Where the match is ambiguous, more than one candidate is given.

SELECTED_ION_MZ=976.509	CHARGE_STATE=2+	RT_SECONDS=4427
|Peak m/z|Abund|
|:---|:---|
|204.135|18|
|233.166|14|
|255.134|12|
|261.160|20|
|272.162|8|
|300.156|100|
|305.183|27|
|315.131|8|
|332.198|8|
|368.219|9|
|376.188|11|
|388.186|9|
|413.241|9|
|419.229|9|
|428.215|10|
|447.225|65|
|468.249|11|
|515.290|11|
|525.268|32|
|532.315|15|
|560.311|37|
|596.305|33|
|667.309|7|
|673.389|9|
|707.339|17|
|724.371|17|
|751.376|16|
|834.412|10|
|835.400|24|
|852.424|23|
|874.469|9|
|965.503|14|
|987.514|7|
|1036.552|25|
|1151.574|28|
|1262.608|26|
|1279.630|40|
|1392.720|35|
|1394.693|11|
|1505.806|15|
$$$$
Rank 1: DALFLIQDAIQQAGYTGK
Certainty: 99%
PTMs: none; Chemical formula: C88H138N22O28; Calculated mass: 1951.0051 Da; Share of listed intensity explained: 88%; Bonds covered: 14 of 17; Residues whose order the peaks leave open: D1-L3, G17-K18
What each peak is: 300.156 b3, 447.225 b4, 1279.630 y12, 560.311 b5, 1392.720 y13, 596.305 y6, 525.268 y5, 1151.574 y11, 305.183 y3, 1262.608 y12-NH3, 1036.552 y10, 835.400 y8-NH3, 852.424 y8, 261.160 internal LF, 204.135 y2, 707.339 y7-NH3, 724.371 y7, 532.315 a5, 1505.806 y14, 965.503 y9, 233.166 internal LF-CO, 468.249 y4, 428.215 internal IQDA, 834.412 y8-H2O, 874.469 y16-H2O 2+, 419.229 a4, 673.389 b6, 332.198 internal ALF, 272.162 a3, 315.131 internal QDA, 987.514 b9

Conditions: In terms of species, the sample is from Galleria mellonella. The peptides result from digestion with trypsin. MS/MS acquired on Q Exactive HF.